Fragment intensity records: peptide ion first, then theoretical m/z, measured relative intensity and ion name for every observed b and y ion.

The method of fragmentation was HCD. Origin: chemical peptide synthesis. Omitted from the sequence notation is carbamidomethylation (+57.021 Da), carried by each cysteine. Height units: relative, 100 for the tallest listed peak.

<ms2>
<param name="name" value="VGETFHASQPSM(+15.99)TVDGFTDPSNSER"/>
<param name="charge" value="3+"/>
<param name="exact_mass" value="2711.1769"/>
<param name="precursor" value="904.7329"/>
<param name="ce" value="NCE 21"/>
<mz_array>175.119 286.140 304.162 345.164 387.187 391.194 453.202 479.225 505.237 526.736 527.751 534.256 555.247 571.267 592.269 612.760 644.785 662.294 671.315 689.321 695.309 712.818 742.352 744.843 786.336 802.357 804.348 829.384 830.867 878.378 942.407 954.925 957.442 1012.439 1052.464 1054.495 1089.971 1104.481 1109.486 1141.527 1161.503 1205.019 1214.030 1224.513 1288.563 1323.581 1389.610 1424.629 1488.679 1603.706</mz_array>
<intensity_array>4.5 3.0 3.6 9.6 1.7 7.2 1.8 1.6 3.5 4.6 2.1 1.6 5.2 3.3 3.1 7.7 13.4 7.6 6.2 100.0 36.0 7.7 5.3 37.0 6.8 43.8 50.8 11.7 22.9 71.9 4.5 21.9 82.2 32.0 18.6 3.0 1.9 1.8 44.6 6.0 2.1 1.5 1.6 96.1 7.4 10.9 5.0 8.0 5.6 2.1</intensity_array>
<ann>"y1" "b3" "y2" "y6²⁺" "b4" "y3" "y8²⁺" "b9²⁺" "y4" "y9²⁺" "b10²⁺" "b5" "y10²⁺" "b11²⁺" "y5" "y11²⁺" "b12²⁺" "y12²⁺" "b6" "y6" "b13²⁺" "y13²⁺" "b7" "b14²⁺" "y14²⁺" "b15²⁺" "y7" "b8" "b16²⁺" "y16²⁺" "y17²⁺" "b18²⁺" "b9" "b19²⁺" "y9" "b10" "y20²⁺" "b21²⁺" "y10" "b11" "b22²⁺" "b23²⁺" "y22²⁺" "y11" "b12" "y12" "b13" "y13" "b14" "b15"</ann>
</ms2>

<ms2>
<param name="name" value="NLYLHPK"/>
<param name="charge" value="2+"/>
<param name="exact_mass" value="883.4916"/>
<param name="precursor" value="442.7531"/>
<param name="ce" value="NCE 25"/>
<mz_array>147.113 228.134 244.166 329.190 381.224 385.732 391.198 494.309 504.282 641.341 657.372 770.456</mz_array>
<intensity_array>1.7 27.0 16.9 1.8 10.4 10.4 9.6 24.7 2.7 4.2 100.0 7.4</intensity_array>
<ann>"y1" "b2" "y2" "y5²⁺" "y3" "y6²⁺" "b3" "y4" "b4" "b5" "y5" "y6"</ann>
</ms2>

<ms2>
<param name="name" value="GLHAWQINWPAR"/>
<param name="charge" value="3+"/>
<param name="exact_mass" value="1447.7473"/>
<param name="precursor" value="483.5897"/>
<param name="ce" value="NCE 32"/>
<mz_array>171.113 172.108 175.119 246.156 283.148 308.172 343.209 347.177 379.209 403.719 529.288 553.780 565.288 643.331 693.347 756.415 806.431 920.474</mz_array>
<intensity_array>0.8 6.9 28.6 9.0 6.5 24.6 100.0 4.2 28.1 1.5 50.0 1.1 18.7 67.7 39.0 14.6 9.8 8.8</intensity_array>
<ann>"b2" "y3²⁺" "y1" "y2" "b5²⁺" "b3" "y3" "b6²⁺" "b4" "b7²⁺" "y4" "b9²⁺" "b5" "y5" "b6" "y6" "b7" "b8"</ann>
</ms2>

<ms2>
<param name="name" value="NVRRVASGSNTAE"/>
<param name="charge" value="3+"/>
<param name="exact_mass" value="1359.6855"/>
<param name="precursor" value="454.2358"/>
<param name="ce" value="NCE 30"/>
<mz_array>148.060 219.098 420.744 464.260 521.281 571.805 607.323</mz_array>
<intensity_array>60.3 11.0 6.1 30.9 73.1 100.0 47.9</intensity_array>
<ann>"y1" "y2" "b8²⁺" "b9²⁺" "b10²⁺" "b11²⁺" "b12²⁺"</ann>
</ms2>

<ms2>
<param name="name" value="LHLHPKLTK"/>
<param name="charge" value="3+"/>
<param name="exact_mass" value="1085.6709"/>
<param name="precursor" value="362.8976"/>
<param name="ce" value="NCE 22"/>
<mz_array>147.113 248.160 251.150 293.700 361.245 363.724 364.234 418.771 420.266 470.790 487.301 489.340 501.293 586.392 723.451 836.535</mz_array>
<intensity_array>12.3 4.5 100.0 94.7 11.2 8.1 22.0 61.9 4.7 9.7 95.3 8.4 23.3 53.4 10.8 0.8</intensity_array>
<ann>"y1" "y2" "b2" "y5²⁺" "y3" "b6²⁺" "b3" "y7²⁺" "b7²⁺" "b8²⁺" "y8²⁺" "y4" "b4" "y5" "y6" "y7"</ann>
</ms2>

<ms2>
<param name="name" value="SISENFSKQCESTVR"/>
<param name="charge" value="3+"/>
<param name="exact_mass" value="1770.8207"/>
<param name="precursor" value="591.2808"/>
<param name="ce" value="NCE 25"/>
<mz_array>175.119 201.123 288.155 462.267 504.251 547.767 591.310 621.301 678.322 742.844 751.340 786.360 879.399</mz_array>
<intensity_array>2.8 16.1 2.2 2.9 2.3 7.3 100.0 6.5 26.0 7.4 3.7 89.3 2.4</intensity_array>
<ann>"y1" "b2" "b3" "y4" "y8²⁺" "y9²⁺" "y5" "y10²⁺" "y11²⁺" "y12²⁺" "y6" "y13²⁺" "y7"</ann>
</ms2>

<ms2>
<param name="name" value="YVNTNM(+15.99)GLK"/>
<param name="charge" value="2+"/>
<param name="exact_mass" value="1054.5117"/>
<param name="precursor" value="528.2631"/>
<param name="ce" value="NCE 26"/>
<mz_array>147.113 260.197 263.139 317.218 377.182 397.197 446.731 464.254 478.230 578.297 679.344 739.308 793.387 892.456 909.413</mz_array>
<intensity_array>2.7 0.5 28.6 1.6 4.1 3.3 3.5 1.9 0.8 5.9 13.0 0.3 100.0 10.6 0.5</intensity_array>
<ann>"y1" "y2" "b2" "y3" "b3" "y7²⁺" "y8²⁺" "y4" "b4" "y5" "y6" "b6" "y7" "y8" "b8"</ann>
</ms2>

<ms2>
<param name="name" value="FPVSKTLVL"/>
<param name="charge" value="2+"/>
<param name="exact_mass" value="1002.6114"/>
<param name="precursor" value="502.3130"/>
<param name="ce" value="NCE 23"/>
<mz_array>132.102 231.170 245.128 344.197 380.252 387.231 428.779 431.229 436.766 445.302 559.324 573.397 660.429 759.497 773.456 856.550 872.524</mz_array>
<intensity_array>11.2 7.7 17.0 6.7 2.2 3.0 100.0 1.4 28.6 0.6 1.8 2.2 17.3 30.9 8.7 8.6 13.2</intensity_array>
<ann>"y1" "y2" "b2" "b3" "y7²⁺" "b7²⁺" "y8²⁺" "b4" "b8²⁺" "y4" "b5" "y5" "y6" "y7" "b7" "y8" "b8"</ann>
</ms2>

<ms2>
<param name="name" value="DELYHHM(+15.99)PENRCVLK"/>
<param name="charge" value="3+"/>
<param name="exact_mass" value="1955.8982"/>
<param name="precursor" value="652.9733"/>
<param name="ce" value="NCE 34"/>
<mz_array>147.113 245.077 260.197 358.161 359.265 395.224 398.175 471.692 508.271 519.296 521.224 581.789 650.318 658.283 675.397 718.848 789.440 795.342 799.827 800.380 849.362 856.922 905.904 918.483 942.377 1015.535 1162.571</mz_array>
<intensity_array>44.8 100.0 14.4 30.3 1.0 10.7 4.0 3.9 10.6 1.5 5.0 7.7 22.7 10.7 1.0 18.3 6.4 9.1 5.4 11.8 7.2 4.8 3.1 1.3 2.6 24.7 3.3</intensity_array>
<ann>"y1" "b2" "y2" "b3" "y3" "y6²⁺" "b6²⁺" "b7²⁺" "y8²⁺" "y4" "b4" "y9²⁺" "y10²⁺" "b5" "y5" "y11²⁺" "y6" "b6" "b12²⁺" "y12²⁺" "b13²⁺" "y13²⁺" "b14²⁺" "y7" "b7" "y8" "y9"</ann>
</ms2>